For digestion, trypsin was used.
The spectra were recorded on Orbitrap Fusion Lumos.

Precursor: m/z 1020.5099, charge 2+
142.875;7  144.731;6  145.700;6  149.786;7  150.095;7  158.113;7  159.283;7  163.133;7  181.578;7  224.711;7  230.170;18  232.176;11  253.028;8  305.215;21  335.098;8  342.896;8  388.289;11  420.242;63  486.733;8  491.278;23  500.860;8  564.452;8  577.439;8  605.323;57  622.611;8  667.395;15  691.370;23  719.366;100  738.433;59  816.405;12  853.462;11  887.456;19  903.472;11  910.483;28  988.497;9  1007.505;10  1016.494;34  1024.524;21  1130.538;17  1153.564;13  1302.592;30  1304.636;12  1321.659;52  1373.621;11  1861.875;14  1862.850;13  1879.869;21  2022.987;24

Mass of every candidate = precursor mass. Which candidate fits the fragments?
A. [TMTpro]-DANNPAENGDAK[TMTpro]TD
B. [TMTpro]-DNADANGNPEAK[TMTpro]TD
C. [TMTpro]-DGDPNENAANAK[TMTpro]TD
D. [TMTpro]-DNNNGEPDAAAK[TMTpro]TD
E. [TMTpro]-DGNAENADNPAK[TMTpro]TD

Answer: A
b and y ions matched: 17 for A, 7 for B, 6 for C, 6 for D and 6 for E.

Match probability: 99%
Matched peaks: intact tag 305.22, b1+ 420.24, b2+ 491.28, b3+ 605.32, y3+ 667.40, a4+ 691.37, b4+ 719.37, y4+ 738.43, y5+ 853.46, b6+ 887.46, b12++ 903.47, y6+ 910.48, a7+ 988.50, y7-NH3+ 1007.51, b7+ 1016.49, y7+ 1024.52, b8+ 1130.54, y8+ 1153.56, b10+ 1302.59, y10-NH3+ 1304.64, y10+ 1321.66, b11+ 1373.62